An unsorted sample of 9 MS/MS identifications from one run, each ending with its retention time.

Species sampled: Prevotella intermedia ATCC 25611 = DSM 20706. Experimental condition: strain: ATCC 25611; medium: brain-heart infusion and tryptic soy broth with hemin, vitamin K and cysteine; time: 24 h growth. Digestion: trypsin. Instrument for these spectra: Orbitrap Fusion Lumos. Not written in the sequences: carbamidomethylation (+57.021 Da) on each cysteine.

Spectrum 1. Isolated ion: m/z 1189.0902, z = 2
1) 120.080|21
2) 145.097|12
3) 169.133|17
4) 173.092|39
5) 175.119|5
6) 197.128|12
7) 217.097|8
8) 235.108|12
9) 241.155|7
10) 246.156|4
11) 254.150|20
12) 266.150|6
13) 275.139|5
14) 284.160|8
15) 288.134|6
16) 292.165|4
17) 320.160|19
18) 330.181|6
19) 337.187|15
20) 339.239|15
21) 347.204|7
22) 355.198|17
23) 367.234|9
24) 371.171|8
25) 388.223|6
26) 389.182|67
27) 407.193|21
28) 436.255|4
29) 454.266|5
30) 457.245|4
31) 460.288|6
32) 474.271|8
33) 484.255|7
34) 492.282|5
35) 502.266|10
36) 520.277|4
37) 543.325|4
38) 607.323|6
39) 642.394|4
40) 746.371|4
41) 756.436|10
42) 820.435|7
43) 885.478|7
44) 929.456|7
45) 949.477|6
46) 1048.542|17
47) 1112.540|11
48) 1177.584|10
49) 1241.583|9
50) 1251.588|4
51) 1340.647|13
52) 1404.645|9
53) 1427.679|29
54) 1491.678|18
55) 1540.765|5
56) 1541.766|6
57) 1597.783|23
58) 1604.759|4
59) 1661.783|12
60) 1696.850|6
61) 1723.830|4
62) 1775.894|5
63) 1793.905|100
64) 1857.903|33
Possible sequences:
1. TAFSIPVGISYEYENVM(+15.99)LTAR (99%)
What each peak is:
1) 120.080|21 = imm. F
2) 145.097|12 = a2
3) 169.133|17 = internal PV-CO
4) 173.092|39 = b2
5) 175.119|5 = y1
6) 197.128|12 = internal PV
7) 217.097|8 = internal FS-H2O
8) 235.108|12 = internal FS
9) 241.155|7 = ?
10) 246.156|4 = y2
11) 254.150|20 = internal PVG
12) 266.150|6 = ?
13) 275.139|5 = ?
14) 284.160|8 = ?
15) 288.134|6 = ?
16) 292.165|4 = a3
17) 320.160|19 = b3
18) 330.181|6 = y3-NH3
19) 337.187|15 = ?
20) 339.239|15 = ?
21) 347.204|7 = y3
22) 355.198|17 = ?
23) 367.234|9 = internal IPVG
24) 371.171|8 = ?
25) 388.223|6 = ?
26) 389.182|67 = b4-H2O
27) 407.193|21 = b4
28) 436.255|4 = ?
29) 454.266|5 = internal PVGIS
30) 457.245|4 = ?
31) 460.288|6 = y4
32) 474.271|8 = ?
33) 484.255|7 = ?
34) 492.282|5 = a5
35) 502.266|10 = b5-H2O
36) 520.277|4 = b5
37) 543.325|4 = y5-CH4SO
38) 607.323|6 = y5
39) 642.394|4 = y6-CH4SO
40) 746.371|4 = ?
41) 756.436|10 = y7-CH4SO
42) 820.435|7 = y7
43) 885.478|7 = y8-CH4SO
44) 929.456|7 = y16++
45) 949.477|6 = y8
46) 1048.542|17 = y9-CH4SO
47) 1112.540|11 = y9
48) 1177.584|10 = y10-CH4SO
49) 1241.583|9 = y10
50) 1251.588|4 = ?
51) 1340.647|13 = y11-CH4SO
52) 1404.645|9 = y11
53) 1427.679|29 = y12-CH4SO
54) 1491.678|18 = y12
55) 1540.765|5 = y13-CH4SO
56) 1541.766|6 = y13-CH4SO isotope
57) 1597.783|23 = y14-CH4SO
58) 1604.759|4 = y13
59) 1661.783|12 = y14
60) 1696.850|6 = y15-CH4SO
61) 1723.830|4 = ?
62) 1775.894|5 = ?
63) 1793.905|100 = y16-CH4SO
64) 1857.903|33 = y16
RT (min): 52.1

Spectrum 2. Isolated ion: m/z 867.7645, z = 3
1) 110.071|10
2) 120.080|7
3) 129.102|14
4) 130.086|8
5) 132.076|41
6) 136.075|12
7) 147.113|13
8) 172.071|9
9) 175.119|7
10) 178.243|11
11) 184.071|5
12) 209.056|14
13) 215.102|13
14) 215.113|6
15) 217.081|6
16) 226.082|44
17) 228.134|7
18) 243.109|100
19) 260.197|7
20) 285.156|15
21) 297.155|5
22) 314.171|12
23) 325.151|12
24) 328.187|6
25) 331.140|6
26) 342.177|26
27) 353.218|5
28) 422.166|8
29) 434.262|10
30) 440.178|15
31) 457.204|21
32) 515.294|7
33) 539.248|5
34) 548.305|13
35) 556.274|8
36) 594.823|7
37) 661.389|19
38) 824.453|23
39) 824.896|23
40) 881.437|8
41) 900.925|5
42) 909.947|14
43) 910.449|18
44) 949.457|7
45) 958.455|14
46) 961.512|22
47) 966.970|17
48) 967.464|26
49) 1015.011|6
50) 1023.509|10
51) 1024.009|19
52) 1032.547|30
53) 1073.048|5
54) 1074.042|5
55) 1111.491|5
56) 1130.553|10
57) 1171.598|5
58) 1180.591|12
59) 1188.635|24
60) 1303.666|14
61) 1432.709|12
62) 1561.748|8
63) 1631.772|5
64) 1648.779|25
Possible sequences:
1. NQVDVINGISEEDGVAHYLNSSLK (99%)
What each peak is:
1) 110.071|10 = imm. H
2) 120.080|7 = ?
3) 129.102|14 = y1-H2O
4) 130.086|8 = y1-NH3
5) 132.076|41 = ?
6) 136.075|12 = imm. Y
7) 147.113|13 = y1
8) 172.071|9 = internal NG
9) 175.119|7 = ?
10) 178.243|11 = ?
11) 184.071|5 = ?
12) 209.056|14 = ?
13) 215.102|13 = internal VD
14) 215.113|6 = a2
15) 217.081|6 = internal SE
16) 226.082|44 = b2-NH3
17) 228.134|7 = internal QV
18) 243.109|100 = b2
19) 260.197|7 = y2
20) 285.156|15 = internal ING
21) 297.155|5 = ?
22) 314.171|12 = internal VDV
23) 325.151|12 = b3-NH3
24) 328.187|6 = internal DVI
25) 331.140|6 = ?
26) 342.177|26 = b3
27) 353.218|5 = ?
28) 422.166|8 = ?
29) 434.262|10 = y4
30) 440.178|15 = b4-NH3
31) 457.204|21 = b4
32) 515.294|7 = ?
33) 539.248|5 = b5-NH3
34) 548.305|13 = y5
35) 556.274|8 = b5
36) 594.823|7 = y11++
37) 661.389|19 = y6
38) 824.453|23 = y7
39) 824.896|23 = y15++
40) 881.437|8 = y16++
41) 900.925|5 = ?
42) 909.947|14 = y17++
43) 910.449|18 = y17++ isotope
44) 949.457|7 = ?
45) 958.455|14 = y18-NH3++
46) 961.512|22 = y8
47) 966.970|17 = y18++
48) 967.464|26 = y18++ isotope
49) 1015.011|6 = ?
50) 1023.509|10 = y19++
51) 1024.009|19 = y19++ isotope
52) 1032.547|30 = y9
53) 1073.048|5 = y20++
54) 1074.042|5 = ?
55) 1111.491|5 = ?
56) 1130.553|10 = y21++
57) 1171.598|5 = ?
58) 1180.591|12 = ?
59) 1188.635|24 = y11
60) 1303.666|14 = y12
61) 1432.709|12 = y13
62) 1561.748|8 = y14
63) 1631.772|5 = ?
64) 1648.779|25 = y15
RT (min): 45.8

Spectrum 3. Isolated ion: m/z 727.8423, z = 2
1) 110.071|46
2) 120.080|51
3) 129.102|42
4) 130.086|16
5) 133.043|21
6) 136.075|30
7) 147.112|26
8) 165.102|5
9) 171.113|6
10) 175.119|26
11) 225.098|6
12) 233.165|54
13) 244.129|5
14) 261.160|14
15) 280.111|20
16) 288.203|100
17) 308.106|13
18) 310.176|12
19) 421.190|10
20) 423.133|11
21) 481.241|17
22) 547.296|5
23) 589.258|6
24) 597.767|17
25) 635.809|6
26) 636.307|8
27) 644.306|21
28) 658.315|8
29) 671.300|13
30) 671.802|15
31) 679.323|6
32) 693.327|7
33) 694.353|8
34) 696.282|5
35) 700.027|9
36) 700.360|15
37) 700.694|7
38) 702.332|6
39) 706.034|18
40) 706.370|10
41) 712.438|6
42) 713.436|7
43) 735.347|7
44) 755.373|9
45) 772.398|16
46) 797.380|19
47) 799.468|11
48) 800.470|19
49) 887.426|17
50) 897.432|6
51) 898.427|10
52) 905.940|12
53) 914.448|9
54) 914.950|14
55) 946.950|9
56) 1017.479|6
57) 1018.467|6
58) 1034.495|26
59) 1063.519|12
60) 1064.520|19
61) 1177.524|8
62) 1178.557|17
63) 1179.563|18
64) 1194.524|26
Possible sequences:
1. LFCFDKYGNYK (99%)
What each peak is:
1) 110.071|46 = ?
2) 120.080|51 = imm. F
3) 129.102|42 = y1-H2O
4) 130.086|16 = y1-NH3
5) 133.043|21 = imm. C(cam)
6) 136.075|30 = imm. Y
7) 147.112|26 = y1
8) 165.102|5 = ?
9) 171.113|6 = ?
10) 175.119|26 = ?
11) 225.098|6 = ?
12) 233.165|54 = a2
13) 244.129|5 = ?
14) 261.160|14 = b2
15) 280.111|20 = ?
16) 288.203|100 = ?
17) 308.106|13 = ?
18) 310.176|12 = y2
19) 421.190|10 = b3
20) 423.133|11 = internal CFD
21) 481.241|17 = y4
22) 547.296|5 = ?
23) 589.258|6 = y9-NH3++
24) 597.767|17 = y9++
25) 635.809|6 = ?
26) 636.307|8 = ?
27) 644.306|21 = y5
28) 658.315|8 = ?
29) 671.300|13 = y10++
30) 671.802|15 = y10++ isotope
31) 679.323|6 = ?
32) 693.327|7 = ?
33) 694.353|8 = ?
34) 696.282|5 = ?
35) 700.027|9 = ?
36) 700.360|15 = ?
37) 700.694|7 = ?
38) 702.332|6 = ?
39) 706.034|18 = ?
40) 706.370|10 = ?
41) 712.438|6 = ?
42) 713.436|7 = ?
43) 735.347|7 = ?
44) 755.373|9 = y6-NH3
45) 772.398|16 = y6
46) 797.380|19 = ?
47) 799.468|11 = ?
48) 800.470|19 = ?
49) 887.426|17 = y7
50) 897.432|6 = ?
51) 898.427|10 = ?
52) 905.940|12 = ?
53) 914.448|9 = ?
54) 914.950|14 = ?
55) 946.950|9 = ?
56) 1017.479|6 = ?
57) 1018.467|6 = ?
58) 1034.495|26 = y8
59) 1063.519|12 = ?
60) 1064.520|19 = ?
61) 1177.524|8 = ?
62) 1178.557|17 = ?
63) 1179.563|18 = ?
64) 1194.524|26 = y9
RT (min): 34.6

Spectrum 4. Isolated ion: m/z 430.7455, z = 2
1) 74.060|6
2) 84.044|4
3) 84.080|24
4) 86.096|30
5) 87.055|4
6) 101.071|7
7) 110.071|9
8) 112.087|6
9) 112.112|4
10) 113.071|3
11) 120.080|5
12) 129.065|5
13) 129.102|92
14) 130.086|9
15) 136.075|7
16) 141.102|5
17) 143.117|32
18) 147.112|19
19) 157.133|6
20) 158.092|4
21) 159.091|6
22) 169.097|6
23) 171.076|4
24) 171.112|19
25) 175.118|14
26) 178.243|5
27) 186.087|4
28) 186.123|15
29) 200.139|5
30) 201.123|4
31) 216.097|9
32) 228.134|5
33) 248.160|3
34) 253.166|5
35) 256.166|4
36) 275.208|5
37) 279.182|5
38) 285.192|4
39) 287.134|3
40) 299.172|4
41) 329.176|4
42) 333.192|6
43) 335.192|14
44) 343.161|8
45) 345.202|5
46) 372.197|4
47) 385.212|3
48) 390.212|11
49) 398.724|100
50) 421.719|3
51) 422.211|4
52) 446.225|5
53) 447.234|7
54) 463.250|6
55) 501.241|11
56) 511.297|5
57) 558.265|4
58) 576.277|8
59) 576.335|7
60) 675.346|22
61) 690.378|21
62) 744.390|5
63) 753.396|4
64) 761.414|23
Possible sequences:
1. VANLQSTK (99%)
What each peak is:
1) 74.060|6 = imm. T
2) 84.044|4 = imm. Q-NH3
3) 84.080|24 = imm. K-NH3
4) 86.096|30 = imm. L/I
5) 87.055|4 = imm. N
6) 101.071|7 = imm. Q
7) 110.071|9 = ?
8) 112.087|6 = ?
9) 112.112|4 = ?
10) 113.071|3 = ?
11) 120.080|5 = ?
12) 129.065|5 = ?
13) 129.102|92 = y1-H2O
14) 130.086|9 = y1-NH3
15) 136.075|7 = ?
16) 141.102|5 = ?
17) 143.117|32 = a2
18) 147.112|19 = y1
19) 157.133|6 = ?
20) 158.092|4 = ?
21) 159.091|6 = ?
22) 169.097|6 = ?
23) 171.076|4 = ?
24) 171.112|19 = b2
25) 175.118|14 = ?
26) 178.243|5 = ?
27) 186.087|4 = ?
28) 186.123|15 = ?
29) 200.139|5 = ?
30) 201.123|4 = ?
31) 216.097|9 = ?
32) 228.134|5 = ?
33) 248.160|3 = y2
34) 253.166|5 = ?
35) 256.166|4 = ?
36) 275.208|5 = ?
37) 279.182|5 = ?
38) 285.192|4 = ?
39) 287.134|3 = ?
40) 299.172|4 = internal ANL
41) 329.176|4 = ?
42) 333.192|6 = ?
43) 335.192|14 = y3
44) 343.161|8 = ?
45) 345.202|5 = ?
46) 372.197|4 = ?
47) 385.212|3 = ?
48) 390.212|11 = ?
49) 398.724|100 = ?
50) 421.719|3 = ?
51) 422.211|4 = ?
52) 446.225|5 = y4-NH3
53) 447.234|7 = ?
54) 463.250|6 = y4
55) 501.241|11 = ?
56) 511.297|5 = ?
57) 558.265|4 = ?
58) 576.277|8 = ?
59) 576.335|7 = y5
60) 675.346|22 = ?
61) 690.378|21 = y6
62) 744.390|5 = y7-NH3
63) 753.396|4 = ?
64) 761.414|23 = y7
RT (min): 18.2

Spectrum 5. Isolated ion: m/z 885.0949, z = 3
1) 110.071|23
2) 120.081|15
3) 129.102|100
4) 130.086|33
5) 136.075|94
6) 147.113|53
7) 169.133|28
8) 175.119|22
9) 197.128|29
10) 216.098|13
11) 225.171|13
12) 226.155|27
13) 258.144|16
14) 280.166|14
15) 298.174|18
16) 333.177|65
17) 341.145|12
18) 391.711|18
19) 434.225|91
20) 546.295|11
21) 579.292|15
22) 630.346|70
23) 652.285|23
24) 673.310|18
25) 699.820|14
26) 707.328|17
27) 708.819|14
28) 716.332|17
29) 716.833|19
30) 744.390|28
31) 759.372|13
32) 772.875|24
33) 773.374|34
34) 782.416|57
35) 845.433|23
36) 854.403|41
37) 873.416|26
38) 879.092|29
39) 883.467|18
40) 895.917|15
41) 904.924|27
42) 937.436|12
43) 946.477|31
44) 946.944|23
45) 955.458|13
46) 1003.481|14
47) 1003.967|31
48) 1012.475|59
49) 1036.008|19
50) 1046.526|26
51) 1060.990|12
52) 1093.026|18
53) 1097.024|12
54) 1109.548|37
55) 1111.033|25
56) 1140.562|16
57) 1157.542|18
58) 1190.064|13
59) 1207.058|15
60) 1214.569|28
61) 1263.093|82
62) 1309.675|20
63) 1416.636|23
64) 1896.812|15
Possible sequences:
1. KPNEDEQRAFESLYTTNPVTGEK (99%)
What each peak is:
1) 110.071|23 = ?
2) 120.081|15 = imm. F
3) 129.102|100 = y1-H2O
4) 130.086|33 = y1-NH3
5) 136.075|94 = imm. Y
6) 147.113|53 = y1
7) 169.133|28 = internal PV-CO
8) 175.119|22 = ?
9) 197.128|29 = internal PV
10) 216.098|13 = internal TN
11) 225.171|13 = ?
12) 226.155|27 = b2
13) 258.144|16 = y2-H2O
14) 280.166|14 = internal PVT-H2O
15) 298.174|18 = internal PVT
16) 333.177|65 = y3
17) 341.145|12 = internal PNE
18) 391.711|18 = ?
19) 434.225|91 = y4
20) 546.295|11 = ?
21) 579.292|15 = ?
22) 630.346|70 = y6
23) 652.285|23 = ?
24) 673.310|18 = ?
25) 699.820|14 = ?
26) 707.328|17 = b12-H2O++
27) 708.819|14 = ?
28) 716.332|17 = b12++
29) 716.833|19 = b12++ isotope
30) 744.390|28 = y7
31) 759.372|13 = ?
32) 772.875|24 = b13++
33) 773.374|34 = b13++ isotope
34) 782.416|57 = ?
35) 845.433|23 = y8
36) 854.403|41 = b14++
37) 873.416|26 = ?
38) 879.092|29 = parent-H2O+++
39) 883.467|18 = ?
40) 895.917|15 = b15-H2O++
41) 904.924|27 = b15++
42) 937.436|12 = ?
43) 946.477|31 = y9
44) 946.944|23 = b16-NH3++
45) 955.458|13 = b16++
46) 1003.481|14 = b17-H2O++
47) 1003.967|31 = b17-NH3++
48) 1012.475|59 = b17++
49) 1036.008|19 = ?
50) 1046.526|26 = ?
51) 1060.990|12 = b18++
52) 1093.026|18 = y19++
53) 1097.024|12 = ?
54) 1109.548|37 = y10
55) 1111.033|25 = ?
56) 1140.562|16 = ?
57) 1157.542|18 = y20++
58) 1190.064|13 = ?
59) 1207.058|15 = ?
60) 1214.569|28 = y21++
61) 1263.093|82 = y22++
62) 1309.675|20 = y12
63) 1416.636|23 = ?
64) 1896.812|15 = ?
RT (min): 36.0

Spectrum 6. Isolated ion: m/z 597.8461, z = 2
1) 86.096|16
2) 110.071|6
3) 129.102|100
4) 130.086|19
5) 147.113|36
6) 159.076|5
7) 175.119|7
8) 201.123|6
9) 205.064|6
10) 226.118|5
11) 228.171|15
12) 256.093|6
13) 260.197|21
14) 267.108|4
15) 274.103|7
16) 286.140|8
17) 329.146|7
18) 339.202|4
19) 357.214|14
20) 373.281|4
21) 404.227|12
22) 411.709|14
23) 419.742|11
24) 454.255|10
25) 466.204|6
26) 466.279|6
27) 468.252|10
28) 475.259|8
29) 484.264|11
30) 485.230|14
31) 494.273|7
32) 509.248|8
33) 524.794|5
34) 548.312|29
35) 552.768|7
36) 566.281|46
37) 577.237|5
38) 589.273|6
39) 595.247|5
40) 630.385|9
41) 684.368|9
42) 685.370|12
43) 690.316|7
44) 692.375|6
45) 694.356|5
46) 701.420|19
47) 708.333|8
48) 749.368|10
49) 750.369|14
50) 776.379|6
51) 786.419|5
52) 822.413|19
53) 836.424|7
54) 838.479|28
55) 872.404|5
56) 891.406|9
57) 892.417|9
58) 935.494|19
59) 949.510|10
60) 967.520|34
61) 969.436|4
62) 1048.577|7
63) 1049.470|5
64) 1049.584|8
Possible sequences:
1. VKEHAEQILK (99%)
What each peak is:
1) 86.096|16 = imm. L/I
2) 110.071|6 = imm. H
3) 129.102|100 = y1-H2O
4) 130.086|19 = y1-NH3
5) 147.113|36 = y1
6) 159.076|5 = ?
7) 175.119|7 = ?
8) 201.123|6 = ?
9) 205.064|6 = ?
10) 226.118|5 = ?
11) 228.171|15 = b2
12) 256.093|6 = ?
13) 260.197|21 = y2
14) 267.108|4 = internal EH
15) 274.103|7 = ?
16) 286.140|8 = ?
17) 329.146|7 = internal AEQ
18) 339.202|4 = b3-H2O
19) 357.214|14 = b3
20) 373.281|4 = y3
21) 404.227|12 = ?
22) 411.709|14 = b7++
23) 419.742|11 = y7++
24) 454.255|10 = ?
25) 466.204|6 = internal HAEQ
26) 466.279|6 = a4
27) 468.252|10 = b8++
28) 475.259|8 = y8-H2O++
29) 484.264|11 = y8++
30) 485.230|14 = ?
31) 494.273|7 = b4
32) 509.248|8 = ?
33) 524.794|5 = b9++
34) 548.312|29 = y9++
35) 552.768|7 = ?
36) 566.281|46 = ?
37) 577.237|5 = ?
38) 589.273|6 = ?
39) 595.247|5 = ?
40) 630.385|9 = y5
41) 684.368|9 = ?
42) 685.370|12 = ?
43) 690.316|7 = ?
44) 692.375|6 = ?
45) 694.356|5 = b6
46) 701.420|19 = y6
47) 708.333|8 = ?
48) 749.368|10 = ?
49) 750.369|14 = ?
50) 776.379|6 = ?
51) 786.419|5 = ?
52) 822.413|19 = b7
53) 836.424|7 = ?
54) 838.479|28 = y7
55) 872.404|5 = ?
56) 891.406|9 = ?
57) 892.417|9 = ?
58) 935.494|19 = b8
59) 949.510|10 = y8-H2O
60) 967.520|34 = y8
61) 969.436|4 = ?
62) 1048.577|7 = b9
63) 1049.470|5 = ?
64) 1049.584|8 = b9 isotope
RT (min): 21.2

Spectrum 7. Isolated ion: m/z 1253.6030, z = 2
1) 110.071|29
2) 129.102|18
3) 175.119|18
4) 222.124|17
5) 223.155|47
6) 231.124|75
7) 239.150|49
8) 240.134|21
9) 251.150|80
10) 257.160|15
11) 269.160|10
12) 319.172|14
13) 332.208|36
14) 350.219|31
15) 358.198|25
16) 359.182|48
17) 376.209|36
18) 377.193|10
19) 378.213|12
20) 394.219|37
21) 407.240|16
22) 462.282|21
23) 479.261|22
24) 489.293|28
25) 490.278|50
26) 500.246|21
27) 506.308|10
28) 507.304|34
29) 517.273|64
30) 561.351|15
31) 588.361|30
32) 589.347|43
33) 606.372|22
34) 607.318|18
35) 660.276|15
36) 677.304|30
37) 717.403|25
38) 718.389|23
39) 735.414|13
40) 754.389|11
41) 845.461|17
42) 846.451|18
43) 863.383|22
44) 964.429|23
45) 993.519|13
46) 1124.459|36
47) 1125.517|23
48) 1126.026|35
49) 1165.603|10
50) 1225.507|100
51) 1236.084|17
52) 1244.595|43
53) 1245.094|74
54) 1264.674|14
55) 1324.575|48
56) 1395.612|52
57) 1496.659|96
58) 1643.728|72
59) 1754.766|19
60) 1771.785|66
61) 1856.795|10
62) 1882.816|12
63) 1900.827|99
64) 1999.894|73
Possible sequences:
1. QKHLVEQFTAVTCTWCPTGSR (99%)
What each peak is:
1) 110.071|29 = imm. H
2) 129.102|18 = ?
3) 175.119|18 = y1
4) 222.124|17 = ?
5) 223.155|47 = internal HL-CO
6) 231.124|75 = ?
7) 239.150|49 = b2-H2O
8) 240.134|21 = b2-NH3
9) 251.150|80 = internal HL
10) 257.160|15 = b2
11) 269.160|10 = ?
12) 319.172|14 = y3
13) 332.208|36 = ?
14) 350.219|31 = internal HLV
15) 358.198|25 = ?
16) 359.182|48 = ?
17) 376.209|36 = b3-H2O
18) 377.193|10 = b3-NH3
19) 378.213|12 = ?
20) 394.219|37 = b3
21) 407.240|16 = ?
22) 462.282|21 = ?
23) 479.261|22 = internal HLVE
24) 489.293|28 = b4-H2O
25) 490.278|50 = b4-NH3
26) 500.246|21 = y5-NH3
27) 506.308|10 = ?
28) 507.304|34 = b4
29) 517.273|64 = y5
30) 561.351|15 = ?
31) 588.361|30 = b5-H2O
32) 589.347|43 = b5-NH3
33) 606.372|22 = b5
34) 607.318|18 = ?
35) 660.276|15 = y6-NH3
36) 677.304|30 = y6
37) 717.403|25 = b6-H2O
38) 718.389|23 = b6-NH3
39) 735.414|13 = b6
40) 754.389|11 = ?
41) 845.461|17 = b7-H2O
42) 846.451|18 = b7-NH3
43) 863.383|22 = y7
44) 964.429|23 = y8
45) 993.519|13 = b8-NH3
46) 1124.459|36 = y9
47) 1125.517|23 = y19++
48) 1126.026|35 = y19++ isotope
49) 1165.603|10 = b10-NH3
50) 1225.507|100 = y10
51) 1236.084|17 = ?
52) 1244.595|43 = parent-H2O++
53) 1245.094|74 = parent-NH3++
54) 1264.674|14 = b11-NH3
55) 1324.575|48 = y11
56) 1395.612|52 = y12
57) 1496.659|96 = y13
58) 1643.728|72 = y14
59) 1754.766|19 = y15-NH3
60) 1771.785|66 = y15
61) 1856.795|10 = ?
62) 1882.816|12 = y16-H2O
63) 1900.827|99 = y16
64) 1999.894|73 = y17
RT (min): 37.0

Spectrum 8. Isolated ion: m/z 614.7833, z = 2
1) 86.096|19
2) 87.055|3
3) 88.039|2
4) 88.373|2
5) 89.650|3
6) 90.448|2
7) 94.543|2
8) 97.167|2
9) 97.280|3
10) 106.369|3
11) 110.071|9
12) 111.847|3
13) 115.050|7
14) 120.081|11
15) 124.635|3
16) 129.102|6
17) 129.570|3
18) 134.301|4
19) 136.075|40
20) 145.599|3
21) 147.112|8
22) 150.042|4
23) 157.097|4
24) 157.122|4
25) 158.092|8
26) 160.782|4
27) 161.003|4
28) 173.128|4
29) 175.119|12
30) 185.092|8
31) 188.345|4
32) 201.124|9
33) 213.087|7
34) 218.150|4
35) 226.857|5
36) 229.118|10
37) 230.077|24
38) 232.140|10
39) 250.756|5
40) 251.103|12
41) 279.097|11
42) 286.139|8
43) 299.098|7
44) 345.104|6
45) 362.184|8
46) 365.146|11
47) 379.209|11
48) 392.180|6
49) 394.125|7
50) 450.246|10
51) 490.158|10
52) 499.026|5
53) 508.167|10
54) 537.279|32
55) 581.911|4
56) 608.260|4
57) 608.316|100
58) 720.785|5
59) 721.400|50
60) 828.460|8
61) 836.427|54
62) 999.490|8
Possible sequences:
1. GGDYDIASAFGR (99%)
What each peak is:
1) 86.096|19 = imm. L/I
2) 87.055|3 = a2
3) 88.039|2 = imm. D
4) 88.373|2 = ?
5) 89.650|3 = ?
6) 90.448|2 = ?
7) 94.543|2 = ?
8) 97.167|2 = ?
9) 97.280|3 = ?
10) 106.369|3 = ?
11) 110.071|9 = ?
12) 111.847|3 = ?
13) 115.050|7 = b2
14) 120.081|11 = imm. F
15) 124.635|3 = ?
16) 129.102|6 = ?
17) 129.570|3 = ?
18) 134.301|4 = ?
19) 136.075|40 = imm. Y
20) 145.599|3 = ?
21) 147.112|8 = ?
22) 150.042|4 = ?
23) 157.097|4 = ?
24) 157.122|4 = ?
25) 158.092|8 = y1-NH3
26) 160.782|4 = ?
27) 161.003|4 = ?
28) 173.128|4 = ?
29) 175.119|12 = y1
30) 185.092|8 = ?
31) 188.345|4 = ?
32) 201.124|9 = internal DI-CO
33) 213.087|7 = ?
34) 218.150|4 = ?
35) 226.857|5 = ?
36) 229.118|10 = internal DI
37) 230.077|24 = b3
38) 232.140|10 = y2
39) 250.756|5 = ?
40) 251.103|12 = internal DY-CO
41) 279.097|11 = internal DY
42) 286.139|8 = ?
43) 299.098|7 = ?
44) 345.104|6 = ?
45) 362.184|8 = y3-NH3
46) 365.146|11 = ?
47) 379.209|11 = y3
48) 392.180|6 = internal YDI
49) 394.125|7 = internal DYD
50) 450.246|10 = y4
51) 490.158|10 = b5-H2O
52) 499.026|5 = ?
53) 508.167|10 = b5
54) 537.279|32 = y5
55) 581.911|4 = ?
56) 608.260|4 = ?
57) 608.316|100 = y6
58) 720.785|5 = ?
59) 721.400|50 = y7
60) 828.460|8 = ?
61) 836.427|54 = y8
62) 999.490|8 = y9
RT (min): 40.1

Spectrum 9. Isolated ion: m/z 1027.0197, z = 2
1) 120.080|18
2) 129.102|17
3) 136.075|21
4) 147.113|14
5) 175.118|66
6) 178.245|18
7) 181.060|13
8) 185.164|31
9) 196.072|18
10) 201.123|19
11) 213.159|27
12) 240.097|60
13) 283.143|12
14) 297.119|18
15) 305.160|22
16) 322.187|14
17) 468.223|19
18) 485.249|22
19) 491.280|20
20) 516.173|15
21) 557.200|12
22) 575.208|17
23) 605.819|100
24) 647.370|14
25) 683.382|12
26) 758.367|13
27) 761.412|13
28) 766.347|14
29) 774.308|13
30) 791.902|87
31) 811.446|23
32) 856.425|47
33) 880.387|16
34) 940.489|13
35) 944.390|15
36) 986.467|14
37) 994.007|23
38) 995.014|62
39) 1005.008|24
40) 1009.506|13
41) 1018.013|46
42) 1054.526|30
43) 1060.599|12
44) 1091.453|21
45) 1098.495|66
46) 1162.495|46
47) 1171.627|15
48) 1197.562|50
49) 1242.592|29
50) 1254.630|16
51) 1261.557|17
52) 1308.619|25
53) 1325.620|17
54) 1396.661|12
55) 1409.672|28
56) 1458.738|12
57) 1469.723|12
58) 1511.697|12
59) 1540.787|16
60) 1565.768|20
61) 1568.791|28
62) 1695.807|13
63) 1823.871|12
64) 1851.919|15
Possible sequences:
1. IVEEGVTDRNEQVVYFR (99%)
What each peak is:
1) 120.080|18 = imm. F
2) 129.102|17 = ?
3) 136.075|21 = imm. Y
4) 147.113|14 = ?
5) 175.118|66 = y1
6) 178.245|18 = ?
7) 181.060|13 = ?
8) 185.164|31 = a2
9) 196.072|18 = ?
10) 201.123|19 = internal VT
11) 213.159|27 = b2
12) 240.097|60 = ?
13) 283.143|12 = ?
14) 297.119|18 = ?
15) 305.160|22 = y2-NH3
16) 322.187|14 = y2
17) 468.223|19 = y3-NH3
18) 485.249|22 = y3
19) 491.280|20 = ?
20) 516.173|15 = ?
21) 557.200|12 = ?
22) 575.208|17 = ?
23) 605.819|100 = y9++
24) 647.370|14 = ?
25) 683.382|12 = y5
26) 758.367|13 = ?
27) 761.412|13 = ?
28) 766.347|14 = ?
29) 774.308|13 = ?
30) 791.902|87 = y13++
31) 811.446|23 = y6
32) 856.425|47 = y14++
33) 880.387|16 = ?
34) 940.489|13 = y7
35) 944.390|15 = ?
36) 986.467|14 = ?
37) 994.007|23 = ?
38) 995.014|62 = ?
39) 1005.008|24 = ?
40) 1009.506|13 = ?
41) 1018.013|46 = parent-H2O++
42) 1054.526|30 = y8
43) 1060.599|12 = ?
44) 1091.453|21 = ?
45) 1098.495|66 = ?
46) 1162.495|46 = ?
47) 1171.627|15 = ?
48) 1197.562|50 = ?
49) 1242.592|29 = b11
50) 1254.630|16 = ?
51) 1261.557|17 = ?
52) 1308.619|25 = y10-NH3
53) 1325.620|17 = ?
54) 1396.661|12 = ?
55) 1409.672|28 = y11-NH3
56) 1458.738|12 = ?
57) 1469.723|12 = b13
58) 1511.697|12 = ?
59) 1540.787|16 = a14
60) 1565.768|20 = y13-NH3
61) 1568.791|28 = b14
62) 1695.807|13 = ?
63) 1823.871|12 = y15-NH3
64) 1851.919|15 = ?
RT (min): 34.3